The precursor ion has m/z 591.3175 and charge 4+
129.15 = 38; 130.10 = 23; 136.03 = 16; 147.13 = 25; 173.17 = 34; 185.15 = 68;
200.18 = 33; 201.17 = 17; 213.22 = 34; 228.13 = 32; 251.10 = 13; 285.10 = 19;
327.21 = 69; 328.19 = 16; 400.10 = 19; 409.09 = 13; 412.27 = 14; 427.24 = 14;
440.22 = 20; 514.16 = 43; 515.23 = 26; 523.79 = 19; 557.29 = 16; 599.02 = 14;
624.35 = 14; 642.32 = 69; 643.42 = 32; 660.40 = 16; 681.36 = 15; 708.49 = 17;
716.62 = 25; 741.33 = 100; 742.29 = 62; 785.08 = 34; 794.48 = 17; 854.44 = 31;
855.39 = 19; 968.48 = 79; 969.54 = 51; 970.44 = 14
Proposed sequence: FDHPALLHLGFQGLHEFQKK (prob. 0.90)
Theoretical neutral mass: 2361.2382 Da; Bond coverage: 6 of 19; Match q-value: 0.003; Neutral mass: 2361.241 Da; Order not shown by the fragments: F1-H3, P4-A5, L9-K19
Annotated peaks:
- y(1)-H2O, 129.15
- y(13)(2+), 785.08
- y(12)(2+), 716.62
- y(1), 147.13
- y(13)(3+), 523.79
- b(5)(2+), 285.10
- b(3), 400.10
- b(13)-H2O(2+), 708.49
- b(7), 794.48
- b(6), 681.36
- y(15)(3+) or b(16)-H2O(3+), 599.02

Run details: The sample originates from Xenopus laevis. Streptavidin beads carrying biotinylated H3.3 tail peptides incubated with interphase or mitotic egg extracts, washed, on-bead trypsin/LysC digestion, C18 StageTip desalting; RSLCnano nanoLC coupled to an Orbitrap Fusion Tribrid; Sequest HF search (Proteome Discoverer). Recorded for this sample: material: egg extract; extract: biotinylated H3.3 N-terminal tail peptide pull-down, streptavidin beads. The proteins were cleaved with trypsin. The peptide ions were fragmented by HCD. The fragment scans are low resolution (about ±0.5 m/z).